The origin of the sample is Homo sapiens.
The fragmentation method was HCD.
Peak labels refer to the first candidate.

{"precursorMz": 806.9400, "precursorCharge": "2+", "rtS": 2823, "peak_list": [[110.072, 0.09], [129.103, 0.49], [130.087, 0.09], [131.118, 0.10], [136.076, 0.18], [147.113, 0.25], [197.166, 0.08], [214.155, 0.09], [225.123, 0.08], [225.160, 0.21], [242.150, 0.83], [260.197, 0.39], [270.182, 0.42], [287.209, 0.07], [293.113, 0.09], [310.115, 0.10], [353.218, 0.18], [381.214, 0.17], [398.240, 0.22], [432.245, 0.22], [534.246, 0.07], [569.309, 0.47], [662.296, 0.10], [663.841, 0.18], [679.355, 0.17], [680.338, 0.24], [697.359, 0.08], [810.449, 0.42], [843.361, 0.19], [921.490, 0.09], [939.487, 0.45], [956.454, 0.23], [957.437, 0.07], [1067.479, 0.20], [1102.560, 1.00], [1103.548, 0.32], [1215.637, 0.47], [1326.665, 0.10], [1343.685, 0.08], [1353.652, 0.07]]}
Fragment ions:
y1: 147.113
y2: 260.197
y4: 432.245
y5: 569.309
y6: 697.359
y7: 810.449
y8: 939.487
y9: 1102.560
y10: 1215.637
y11: 1343.685
b3: 270.182
b4: 398.240
y1-NH3: 130.087
y6-H2O: 679.355
y6-NH3: 680.338
y11-NH3: 1326.665
y11-NH3(2+): 663.841
b4-NH3: 381.214
a2: 129.103
int. IQ-CO: 214.155
int. IQ: 242.150
int. YE: 293.113
int. HGD: 310.115
imm H: 110.072
imm Y: 136.076
Possible identities: {"GVIQLYEIQHGDLK": 0.99}
PTMs: none | Monoisotopic mass: 1611.8621 Da